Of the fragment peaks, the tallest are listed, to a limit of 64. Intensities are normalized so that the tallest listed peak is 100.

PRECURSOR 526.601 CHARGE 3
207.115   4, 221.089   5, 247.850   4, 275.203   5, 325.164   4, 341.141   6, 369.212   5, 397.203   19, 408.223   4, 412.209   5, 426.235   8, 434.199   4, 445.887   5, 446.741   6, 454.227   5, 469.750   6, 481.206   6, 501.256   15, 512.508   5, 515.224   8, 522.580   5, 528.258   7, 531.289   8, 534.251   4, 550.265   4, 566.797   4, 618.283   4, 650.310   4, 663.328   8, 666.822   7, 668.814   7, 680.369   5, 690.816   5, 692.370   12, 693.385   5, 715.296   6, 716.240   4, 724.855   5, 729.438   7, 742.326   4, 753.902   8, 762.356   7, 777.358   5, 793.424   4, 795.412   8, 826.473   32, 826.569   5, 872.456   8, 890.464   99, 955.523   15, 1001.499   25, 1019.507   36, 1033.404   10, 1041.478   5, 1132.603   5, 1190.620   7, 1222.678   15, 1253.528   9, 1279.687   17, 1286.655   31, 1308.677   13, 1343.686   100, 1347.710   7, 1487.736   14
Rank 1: AYGPGIEPTGNM(ox)VKK
Certainty: 0.99
Modified residues: oxidation on M12 | Molecular formula: C69H112N18O22S | Organism: Homo sapiens | Measured neutral mass: 1576.781 Da | Order taken from the database: A1-Y2, P4-G5, G10-V13
Annotated peaks:
m/z 1343.69: y13
m/z 890.46: y8
m/z 1019.51: y9
m/z 826.47: y8-CH4SO
m/z 1286.66: y12
m/z 1001.50: y9-H2O
m/z 397.20: y7(2+)
m/z 1279.69: y13-CH4SO
m/z 501.26: y9-H2O(2+)
m/z 692.37: y6
m/z 872.46: y8-H2O
m/z 663.33: y13-H2O(2+)
m/z 1132.60: y10
m/z 221.09: YG internal
m/z 275.20: y2
m/z 207.12: a2
m/z 566.80: y10(2+)
m/z 793.42: y7

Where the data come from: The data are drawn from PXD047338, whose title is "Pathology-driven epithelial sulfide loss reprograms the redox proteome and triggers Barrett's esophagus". Sample origin: Homo sapiens. Experimental condition: material: esophageal biopsy. The protease here was trypsin. Note that the instrument was timsTOF Pro 2.